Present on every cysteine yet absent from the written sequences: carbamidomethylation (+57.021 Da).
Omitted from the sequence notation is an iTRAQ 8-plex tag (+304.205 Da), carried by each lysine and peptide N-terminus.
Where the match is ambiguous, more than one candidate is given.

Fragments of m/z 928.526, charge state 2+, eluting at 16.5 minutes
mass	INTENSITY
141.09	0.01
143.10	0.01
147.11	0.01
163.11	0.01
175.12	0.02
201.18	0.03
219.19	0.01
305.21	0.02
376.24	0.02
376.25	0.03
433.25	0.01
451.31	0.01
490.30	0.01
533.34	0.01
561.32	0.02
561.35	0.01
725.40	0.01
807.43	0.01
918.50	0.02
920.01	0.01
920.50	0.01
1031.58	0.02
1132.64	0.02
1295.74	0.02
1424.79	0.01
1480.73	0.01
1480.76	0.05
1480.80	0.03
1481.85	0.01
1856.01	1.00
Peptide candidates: {"AGGAYTLNTASAVTVR": "90%"}
Modified residues: only the fixed ones; Chemical formula: C73[13C]7H134N23[15N]O26; Explained intensity: 84%; Neutral mass: 1855.037 Da; Order not shown by the fragments: N8-V15
Explained peaks:
prec 1856.01
y15 1480.76
b1 376.25
y11 1132.64
y10 1031.58
b4 561.32
y9 918.50
intact tag 305.21
y1 175.12
a4 533.34
b3 490.30
prec-NH3(2+) 920.01
b6-H2O 807.43
b7-H2O 920.50

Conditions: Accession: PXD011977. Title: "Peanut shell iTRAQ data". In terms of species, the sample is from Arachis hypogaea. Sample details: run type: fraction series; material: shell; extract: high-pH reversed-phase peptide fraction; itraq channels: mixed treatment conditions. Cleavage enzyme: trypsin. MS used: TripleTOF 5600.